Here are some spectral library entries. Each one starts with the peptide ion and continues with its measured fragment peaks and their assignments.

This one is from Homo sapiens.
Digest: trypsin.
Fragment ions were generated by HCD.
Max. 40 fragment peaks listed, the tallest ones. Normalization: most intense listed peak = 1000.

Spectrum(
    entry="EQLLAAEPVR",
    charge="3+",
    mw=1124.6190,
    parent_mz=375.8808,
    peak_list=[(120.081,271),(157.084,43),(158.093,38,"y1-NH3"),(169.134,71),(175.120,326,"y1"),(177.103,307),(186.124,193,"y3++"),(199.181,46,"int. LL-CO"),(201.087,100,"int. AE"),(213.993,47),(227.176,40,"int. LL"),(240.099,113,"b2-H2O"),(242.000,43),(256.004,75),(257.161,45,"y2-NH3"),(258.109,141,"b2"),(273.030,59),(274.014,63),(274.188,140,"y2"),(284.010,822),(313.025,487),(325.188,66),(329.146,38),(353.184,275,"b3-H2O"),(353.229,54,"y3-H2O"),(354.214,61,"y3-NH3"),(359.068,51),(371.194,135,"b3"),(371.241,1000,"y3"),(442.230,74),(448.232,544),(466.267,118,"b4-H2O"),(482.274,153,"y4-H2O"),(484.279,66,"b4"),(500.287,118,"y4"),(537.305,60,"b5-H2O"),(553.313,46,"y5-H2O"),(555.319,73,"b5"),(571.324,92,"y5"),(642.357,42,"y6")]
)
Probability correct: 0.99

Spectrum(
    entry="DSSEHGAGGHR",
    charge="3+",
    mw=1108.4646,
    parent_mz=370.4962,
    peak_list=[(102.056,116,"immonium E"),(110.072,862,"immonium H"),(115.051,134,"int. GG"),(115.087,50),(129.066,49,"int. GA"),(129.102,149),(130.050,447),(130.086,99),(147.065,83),(147.113,144),(156.592,95,"y2++"),(157.061,174),(175.072,742,"a2"),(175.120,339,"y1"),(195.088,98,"int. HG"),(203.066,138,"b2"),(213.614,87,"y4++"),(221.103,53),(267.109,49,"int. EH"),(285.010,495),(303.021,177),(312.178,107,"y2"),(332.155,87,"y10+++"),(335.480,53),(336.130,98,"int. SEH-H2O"),(344.814,272),(346.173,1000,"y7++"),(354.141,106,"int. SEH"),(355.070,905),(373.081,113),(393.176,88),(410.695,135,"y8++"),(426.221,352,"y4"),(445.208,50,"y9-H2O++"),(454.211,623,"y9++"),(497.257,185,"y5"),(497.730,335,"y10++"),(502.716,54),(554.280,840,"y6"),(691.337,170,"y7")]
)
Probability correct: 0.99